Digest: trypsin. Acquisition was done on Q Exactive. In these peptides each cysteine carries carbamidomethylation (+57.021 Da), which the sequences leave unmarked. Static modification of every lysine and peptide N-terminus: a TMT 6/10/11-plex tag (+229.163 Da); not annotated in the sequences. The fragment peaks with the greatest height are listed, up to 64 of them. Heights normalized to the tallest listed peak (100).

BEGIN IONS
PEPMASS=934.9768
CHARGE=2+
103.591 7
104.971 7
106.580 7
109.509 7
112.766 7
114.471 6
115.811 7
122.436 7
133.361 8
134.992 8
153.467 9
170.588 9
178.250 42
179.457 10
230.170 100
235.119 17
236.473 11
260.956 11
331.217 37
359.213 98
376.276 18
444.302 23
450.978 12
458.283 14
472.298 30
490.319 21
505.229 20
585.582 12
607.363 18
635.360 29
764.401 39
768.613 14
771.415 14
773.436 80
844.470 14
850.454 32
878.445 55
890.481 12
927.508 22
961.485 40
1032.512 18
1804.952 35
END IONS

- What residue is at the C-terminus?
  Lysine, written K.

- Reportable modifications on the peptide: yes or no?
  Modified: yes (oxidation on M6).

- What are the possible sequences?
  EIYENM[Oxidation]APGENK (prob. 99%)

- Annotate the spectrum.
  376.276 (y1) | 490.319 (y2) | 773.436 (y5) | 844.470 (y6) | 359.213 (b1) | 472.298 (b2) | 635.360 (b3) | 764.401 (b4) | 878.445 (b5) | 927.508 (y7-CH4SO) | 961.485 (b6-CH4SO) | 331.217 (a1) | 444.302 (a2) | 607.363 (a3) | 850.454 (a5) | 230.170 (cleaved tag)

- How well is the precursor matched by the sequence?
  Calculation gives m/z 934.9769, hence an error of -0.1 ppm.

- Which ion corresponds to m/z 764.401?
  Ion b4 is the peak at m/z 764.401: the first 4 residues (EIYE), charge 1+.

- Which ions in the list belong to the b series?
  b1, b2, b3, b4 and b5.

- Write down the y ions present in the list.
  y1, y2, y5 and y6.